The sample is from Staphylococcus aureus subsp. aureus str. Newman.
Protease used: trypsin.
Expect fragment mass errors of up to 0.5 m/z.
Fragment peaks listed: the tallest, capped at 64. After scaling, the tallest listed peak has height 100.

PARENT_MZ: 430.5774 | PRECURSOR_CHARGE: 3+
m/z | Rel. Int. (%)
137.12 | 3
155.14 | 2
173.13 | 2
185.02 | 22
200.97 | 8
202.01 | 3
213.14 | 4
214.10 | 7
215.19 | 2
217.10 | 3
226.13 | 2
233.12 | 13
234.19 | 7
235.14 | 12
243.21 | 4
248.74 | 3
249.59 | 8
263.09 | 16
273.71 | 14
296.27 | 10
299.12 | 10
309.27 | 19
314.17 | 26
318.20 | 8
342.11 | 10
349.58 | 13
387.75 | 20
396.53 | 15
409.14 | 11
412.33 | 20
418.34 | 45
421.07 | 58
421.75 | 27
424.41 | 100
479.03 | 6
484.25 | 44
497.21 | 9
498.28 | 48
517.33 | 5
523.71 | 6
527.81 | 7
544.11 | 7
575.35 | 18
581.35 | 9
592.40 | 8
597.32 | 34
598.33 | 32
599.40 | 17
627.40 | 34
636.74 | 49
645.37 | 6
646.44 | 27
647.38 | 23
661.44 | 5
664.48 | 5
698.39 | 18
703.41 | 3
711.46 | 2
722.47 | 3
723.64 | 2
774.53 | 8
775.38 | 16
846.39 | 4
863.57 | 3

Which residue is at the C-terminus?
Residue: arginine (R).

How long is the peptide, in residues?
It contains 11 residues.

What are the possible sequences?
QDK[+8.0142]VIAEAIER[+10.0083] (99%)

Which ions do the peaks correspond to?
y1 at 185.02; y3++ at 214.10; b2-H2O at 226.13; y2 at 314.17; y6++ or y9+++ at 349.58; b7-H2O++ at 387.75; y4 at 498.28; b5-NH3 at 575.35; y10++ at 581.35; b5 at 592.40; y5 at 627.40; b6-H2O at 645.37; y6 at 698.39; b7-NH3 at 775.38; b8 at 863.57

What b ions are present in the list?
b5 and b8.